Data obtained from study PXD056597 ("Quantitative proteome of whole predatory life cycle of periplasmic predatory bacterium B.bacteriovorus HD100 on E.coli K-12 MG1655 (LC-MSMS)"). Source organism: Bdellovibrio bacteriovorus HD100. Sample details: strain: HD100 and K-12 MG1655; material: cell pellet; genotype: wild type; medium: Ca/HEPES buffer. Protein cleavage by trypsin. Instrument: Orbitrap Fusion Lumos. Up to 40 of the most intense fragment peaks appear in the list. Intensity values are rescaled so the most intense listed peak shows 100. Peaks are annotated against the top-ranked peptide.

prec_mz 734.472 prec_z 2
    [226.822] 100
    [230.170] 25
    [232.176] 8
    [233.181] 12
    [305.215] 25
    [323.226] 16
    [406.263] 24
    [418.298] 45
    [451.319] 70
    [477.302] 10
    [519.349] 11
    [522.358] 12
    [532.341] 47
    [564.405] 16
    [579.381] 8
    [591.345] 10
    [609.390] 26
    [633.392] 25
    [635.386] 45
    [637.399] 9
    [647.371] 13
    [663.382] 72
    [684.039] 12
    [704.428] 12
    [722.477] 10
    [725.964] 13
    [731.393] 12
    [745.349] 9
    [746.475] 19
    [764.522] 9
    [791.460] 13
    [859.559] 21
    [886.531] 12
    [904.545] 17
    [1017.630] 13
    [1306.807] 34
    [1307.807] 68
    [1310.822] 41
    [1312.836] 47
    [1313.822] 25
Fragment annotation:
451.319: y1
564.405: y2
764.522: y4
406.263: b1
477.302: b2
591.345: b3
704.428: b4
791.460: b5
904.545: b6
1017.630: b7
886.531: b6-H2O
725.964: parent-NH3++
305.215: tag ion
Matches:
1. (tmtpro)-TANLSLLK(tmtpro) | almost certain, 99%
Modified residues: a TMTpro tag on the N-terminus and a TMTpro tag on K8
Explained intensity: 24%
Bonds covered: 7 of 7
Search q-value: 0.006
Protein match: Thiamine transport system permease protein ThiP (thiP, Q6MQ86)
Precursor neutral mass: 1466.929 Da
Probable second peptide in the scan: (tmtpro)-TLNLISAK(tmtpro), charge 2, m/z 734.47; its peaks: b2 519.349, y2 522.358, y3 609.390, b3 633.392, y4 722.477, b4 746.475, b5 859.559